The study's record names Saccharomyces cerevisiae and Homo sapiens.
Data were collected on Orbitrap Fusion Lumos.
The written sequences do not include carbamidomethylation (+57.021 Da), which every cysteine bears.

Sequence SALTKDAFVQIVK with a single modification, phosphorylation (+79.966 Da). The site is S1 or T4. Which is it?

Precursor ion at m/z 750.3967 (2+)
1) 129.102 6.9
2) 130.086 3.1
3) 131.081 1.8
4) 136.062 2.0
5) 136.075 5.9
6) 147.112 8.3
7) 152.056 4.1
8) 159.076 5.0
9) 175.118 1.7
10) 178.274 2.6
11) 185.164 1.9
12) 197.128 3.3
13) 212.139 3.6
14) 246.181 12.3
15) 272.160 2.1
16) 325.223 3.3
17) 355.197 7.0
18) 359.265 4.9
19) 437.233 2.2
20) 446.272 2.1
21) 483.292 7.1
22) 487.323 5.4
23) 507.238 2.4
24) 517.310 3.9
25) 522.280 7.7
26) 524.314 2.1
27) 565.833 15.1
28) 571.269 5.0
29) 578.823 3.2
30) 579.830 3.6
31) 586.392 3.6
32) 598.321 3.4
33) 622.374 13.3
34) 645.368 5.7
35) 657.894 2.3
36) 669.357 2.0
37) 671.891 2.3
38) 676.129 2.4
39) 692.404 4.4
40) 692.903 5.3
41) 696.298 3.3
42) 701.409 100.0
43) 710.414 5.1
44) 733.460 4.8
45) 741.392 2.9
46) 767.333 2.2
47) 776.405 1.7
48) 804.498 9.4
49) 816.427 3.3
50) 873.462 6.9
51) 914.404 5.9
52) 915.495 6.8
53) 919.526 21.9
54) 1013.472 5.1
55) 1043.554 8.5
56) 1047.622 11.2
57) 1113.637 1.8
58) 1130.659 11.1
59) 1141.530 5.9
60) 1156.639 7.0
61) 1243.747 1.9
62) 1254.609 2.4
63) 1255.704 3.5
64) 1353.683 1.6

What is seen for b2 at 159.076 and b3 at 272.160 fits T4 and does not fit S1. Localized to T4: SALT[+79.9663]KDAFVQIVK.

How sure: secure, 99%
Identified fragments:
147.112 → y1
246.181 → y2
359.265 → y3
487.323 → y4
586.392 → y5
733.460 → y6
804.498 → y7
919.526 → y8
1047.622 → y9
524.314 → y9^2
159.076 → b2
272.160 → b3
696.298 → b6
767.333 → b7
914.404 → b8
1013.472 → b9
507.238 → b9^2
1141.530 → b10
571.269 → b10^2
1254.609 → b11
1353.683 → b12
129.102 → y1-18
130.086 → y1-17
1130.659 → y10-98
565.833 → y10-98^2
1243.747 → y11-98
622.374 → y11-98^2
657.894 → y12-98^2
355.197 → b4-98
483.292 → b5-98
598.321 → b6-98
669.357 → b7-98
816.427 → b8-98
915.495 → b9-98
1043.554 → b10-98
522.280 → b10-98^2
1156.639 → b11-98
578.823 → b11-98^2
1255.704 → b12-98
131.081 → a2
701.409 → p-98^2
741.392 → p-18^2